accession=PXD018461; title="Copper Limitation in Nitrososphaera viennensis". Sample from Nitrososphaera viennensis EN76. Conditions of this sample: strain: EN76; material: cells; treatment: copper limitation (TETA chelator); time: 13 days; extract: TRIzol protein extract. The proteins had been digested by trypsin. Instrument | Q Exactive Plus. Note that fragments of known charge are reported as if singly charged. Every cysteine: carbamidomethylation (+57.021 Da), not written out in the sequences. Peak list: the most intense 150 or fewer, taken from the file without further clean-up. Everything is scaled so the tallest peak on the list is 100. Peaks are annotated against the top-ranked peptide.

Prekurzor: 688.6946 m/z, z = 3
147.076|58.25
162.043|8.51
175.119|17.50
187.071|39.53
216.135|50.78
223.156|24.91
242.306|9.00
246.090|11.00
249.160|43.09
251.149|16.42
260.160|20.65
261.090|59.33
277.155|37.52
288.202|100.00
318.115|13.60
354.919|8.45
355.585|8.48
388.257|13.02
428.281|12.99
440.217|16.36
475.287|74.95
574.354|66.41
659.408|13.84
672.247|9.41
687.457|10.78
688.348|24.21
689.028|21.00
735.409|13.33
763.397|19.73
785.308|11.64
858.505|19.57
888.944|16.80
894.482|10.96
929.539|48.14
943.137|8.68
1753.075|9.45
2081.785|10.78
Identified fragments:
- y1 +R, 175.119
- y2 +I, 288.202
- y12 2+, 763.397
- b2 +IY, 277.155
- b3 +Y, 440.217
- b14 2+, 888.944
- a2, 249.160
Peptide call: IYYVQEMIDRPPRDIR, fairly high, 90%
Modifications: none
Chemical formula: C92H146N26O26S
Monoisotopic mass: 2063.0622 Da
Share of listed intensity explained: 26%
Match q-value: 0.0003
From protein: Lysine biosynthesis enzyme (lysX2, A0A060HKA9)
Organism: Nitrososphaera viennensis
Residues the ladder does not order: I1-Y2, Q5-D14